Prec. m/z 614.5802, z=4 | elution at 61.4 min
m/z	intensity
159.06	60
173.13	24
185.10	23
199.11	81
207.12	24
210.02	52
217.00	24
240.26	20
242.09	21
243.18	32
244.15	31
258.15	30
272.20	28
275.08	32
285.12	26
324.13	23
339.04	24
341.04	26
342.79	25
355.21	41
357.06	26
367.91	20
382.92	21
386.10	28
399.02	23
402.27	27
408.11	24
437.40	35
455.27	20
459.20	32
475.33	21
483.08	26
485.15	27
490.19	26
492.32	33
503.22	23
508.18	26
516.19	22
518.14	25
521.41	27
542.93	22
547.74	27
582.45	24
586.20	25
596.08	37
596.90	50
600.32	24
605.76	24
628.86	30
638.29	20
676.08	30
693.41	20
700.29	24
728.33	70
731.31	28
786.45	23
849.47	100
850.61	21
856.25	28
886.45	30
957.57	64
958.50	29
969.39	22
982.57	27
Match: LLNNKYPDAVATWLKPD[Carbamidomethyl]PSQK (confidence 0.70) / something else (confidence 0.30)
Assignments: imm. W at 159.06, a2+ at 199.11, y2-NH3+ at 258.15, y2+ at 275.08, b3-NH3+ at 324.13, b4+ at 455.27, y4+ at 459.20, b11++ at 600.32, y10++ at 628.86, y6+ at 728.33, y8+ at 969.39

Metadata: Proteins were subjected to digestion with trypsin. Fragmented by HCD. Fragment m/z values are accurate only to about 0.5.